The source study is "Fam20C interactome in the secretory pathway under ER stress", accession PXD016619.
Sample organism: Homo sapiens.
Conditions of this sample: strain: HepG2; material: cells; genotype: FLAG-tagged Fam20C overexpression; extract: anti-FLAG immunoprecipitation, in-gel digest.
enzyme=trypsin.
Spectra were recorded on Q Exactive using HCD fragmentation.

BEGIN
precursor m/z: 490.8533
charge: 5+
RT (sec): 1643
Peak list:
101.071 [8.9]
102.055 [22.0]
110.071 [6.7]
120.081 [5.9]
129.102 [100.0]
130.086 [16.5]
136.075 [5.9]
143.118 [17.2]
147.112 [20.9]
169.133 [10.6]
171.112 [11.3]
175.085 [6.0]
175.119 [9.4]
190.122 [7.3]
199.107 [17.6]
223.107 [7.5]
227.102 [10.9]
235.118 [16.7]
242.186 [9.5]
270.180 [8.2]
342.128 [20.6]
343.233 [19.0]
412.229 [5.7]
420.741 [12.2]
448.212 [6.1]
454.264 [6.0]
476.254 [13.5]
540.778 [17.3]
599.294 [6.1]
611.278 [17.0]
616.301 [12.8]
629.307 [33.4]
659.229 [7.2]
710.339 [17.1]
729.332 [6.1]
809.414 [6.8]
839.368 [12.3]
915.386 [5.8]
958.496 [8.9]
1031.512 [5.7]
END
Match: IKPHLM(ox)SQELPEDW(ox)DKQPVK
Probability correct: 0.35
Alternative assignments: none close
Observed mass: 2449.230 Da
Peak assignments: 101.071 [imm(Q)] | 102.055 [imm(E)] | 110.071 [imm(H)] | 129.102 [y1-H2O] | 130.086 [y1-NH3] | 147.112 [y1] | 242.186 [b2] | 342.128 [internal-PED] | 343.233 [y3] | 412.229 [b7^2+] | 454.264 [y4-NH3] | 476.254 [b8^2+] | 540.778 [b9^2+] | 629.307 [y10^2+] | 659.229 [internal-PEDW(ox)D] | 1031.512 [y8]